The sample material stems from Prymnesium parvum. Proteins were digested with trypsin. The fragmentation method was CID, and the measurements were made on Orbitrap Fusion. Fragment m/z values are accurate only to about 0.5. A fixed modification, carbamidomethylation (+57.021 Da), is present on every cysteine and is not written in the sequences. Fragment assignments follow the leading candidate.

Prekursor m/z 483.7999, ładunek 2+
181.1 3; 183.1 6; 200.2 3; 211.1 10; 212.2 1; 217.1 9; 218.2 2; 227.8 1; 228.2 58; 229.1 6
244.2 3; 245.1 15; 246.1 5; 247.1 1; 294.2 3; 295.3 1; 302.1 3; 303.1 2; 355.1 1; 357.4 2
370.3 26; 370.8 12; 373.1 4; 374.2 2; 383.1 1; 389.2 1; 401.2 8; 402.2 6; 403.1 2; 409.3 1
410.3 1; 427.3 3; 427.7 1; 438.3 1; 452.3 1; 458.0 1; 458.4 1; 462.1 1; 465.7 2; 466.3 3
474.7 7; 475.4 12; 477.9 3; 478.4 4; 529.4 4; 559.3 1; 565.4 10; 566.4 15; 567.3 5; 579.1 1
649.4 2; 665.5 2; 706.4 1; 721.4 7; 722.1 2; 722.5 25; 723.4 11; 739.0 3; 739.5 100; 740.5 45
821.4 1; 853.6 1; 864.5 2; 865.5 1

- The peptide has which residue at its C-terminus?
  K (lysine).

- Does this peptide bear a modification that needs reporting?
  No modifications to list.

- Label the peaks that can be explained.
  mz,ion
244.2,y2
529.4,y5
739.5,y7
370.3,y7^2
427.3,y8^2
228.2,b2
721.4,y7-H2O
722.5,y7-NH3
211.1,b2-NH3
200.2,a2
740.5,y7 isotope

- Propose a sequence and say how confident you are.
  1. INPLATLPK: firm, 99%

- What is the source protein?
  Cytochrome b561 bacterial/Ni-hydrogenase domain-containing protein (AB1Y20_003938, A0AB34J589), residues 247 to 255.

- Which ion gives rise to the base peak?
  That's y7 at m/z 739.5, in other words the last 7 residues (PLATLPK), charge 1+.

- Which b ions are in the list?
  b2.

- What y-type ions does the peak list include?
  y2, y5, y7 and y8.